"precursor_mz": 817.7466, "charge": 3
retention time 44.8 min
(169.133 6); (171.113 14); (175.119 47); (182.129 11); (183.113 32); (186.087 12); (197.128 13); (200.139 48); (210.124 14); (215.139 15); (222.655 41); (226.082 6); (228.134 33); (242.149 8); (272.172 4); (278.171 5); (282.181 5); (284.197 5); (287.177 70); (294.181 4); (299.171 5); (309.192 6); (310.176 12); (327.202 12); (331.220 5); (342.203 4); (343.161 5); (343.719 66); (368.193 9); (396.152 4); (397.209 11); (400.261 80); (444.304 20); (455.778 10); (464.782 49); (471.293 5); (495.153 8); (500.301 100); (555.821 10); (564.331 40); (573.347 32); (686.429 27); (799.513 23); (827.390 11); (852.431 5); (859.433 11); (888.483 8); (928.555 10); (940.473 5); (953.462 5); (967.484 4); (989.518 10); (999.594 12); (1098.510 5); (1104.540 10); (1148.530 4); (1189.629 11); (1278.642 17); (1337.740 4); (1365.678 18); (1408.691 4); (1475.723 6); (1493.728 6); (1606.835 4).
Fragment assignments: 175.119 y1 +R; 331.220 y2 +R; 444.304 y3 +L; 222.655 y3++; 573.347 y4 +E; 287.177 y4++; 686.429 y5 +I; 343.719 y5++; 799.513 y6 +I; 400.261 y6++; 928.555 y7 +E; 464.782 y7++; 999.594 y8 +A; 500.301 y8++; 564.331 y9++ +Q; 1278.642 y10 +C(+47.98); 1365.678 y11 +S; 1493.728 y12 +Q; 228.134 b2 +QV; 327.202 b3 +V; 278.171 y4-H2O++; 455.778 y7-H2O++; 555.821 y9-NH3++; 1475.723 y12-H2O; 859.433 y14-NH3++; 210.124 b2-H2O; 309.192 b3-H2O; 310.176 b3-NH3; 397.209 b4-NH3; 827.390 b8-H2O; 940.473 b9-H2O; 200.139 a2; 242.149 QL internal; 495.153 QSC(+47.98)Q internal
Top hit: QVVSSSEQLQSC(+47.98)QAEIIELRR - 90%
Modifications: trioxidation on C12
Formula: C99H171N31O39S
Calculated mass: 2450.2071 Da
Precursor error: +4.4 ppm
Bond coverage: 14 of 20
Precursor neutral mass: 2450.218 Da

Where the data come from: Species of origin: Capra hircus. Experimental condition: material: rumen fluid. Protease used: trypsin. The instrument was Q Exactive HF.